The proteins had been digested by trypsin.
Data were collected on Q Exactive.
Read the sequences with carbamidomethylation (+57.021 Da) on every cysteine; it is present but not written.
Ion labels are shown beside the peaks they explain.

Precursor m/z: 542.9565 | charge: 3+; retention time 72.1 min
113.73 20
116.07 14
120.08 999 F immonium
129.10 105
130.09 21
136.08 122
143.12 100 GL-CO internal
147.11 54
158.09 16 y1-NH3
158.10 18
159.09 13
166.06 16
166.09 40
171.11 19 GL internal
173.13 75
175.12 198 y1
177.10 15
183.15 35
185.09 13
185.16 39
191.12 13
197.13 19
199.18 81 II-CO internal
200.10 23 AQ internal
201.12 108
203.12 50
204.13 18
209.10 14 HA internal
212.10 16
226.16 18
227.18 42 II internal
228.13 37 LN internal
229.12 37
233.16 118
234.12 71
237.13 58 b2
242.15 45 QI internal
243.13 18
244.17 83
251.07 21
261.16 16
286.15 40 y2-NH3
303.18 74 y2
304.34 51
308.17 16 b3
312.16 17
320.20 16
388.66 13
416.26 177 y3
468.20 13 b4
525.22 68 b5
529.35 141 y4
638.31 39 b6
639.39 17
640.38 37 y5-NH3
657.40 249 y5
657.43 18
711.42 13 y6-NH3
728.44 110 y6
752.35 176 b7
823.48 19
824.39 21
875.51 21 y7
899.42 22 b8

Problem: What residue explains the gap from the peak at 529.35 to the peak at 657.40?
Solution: A difference of 128.05 is observed; it matches glutamine (Q), residue mass 128.06.

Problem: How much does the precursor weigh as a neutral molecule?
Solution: Mass (neutral) 1625.848 Da, computed as (m/z − 1.00728) × 3.

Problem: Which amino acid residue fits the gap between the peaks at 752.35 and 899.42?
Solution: The spacing of 147.07 matches phenylalanine (F), whose residue mass is 147.07.

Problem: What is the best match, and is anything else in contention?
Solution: VHACGLNFAQIIQR
P(correct): 0.99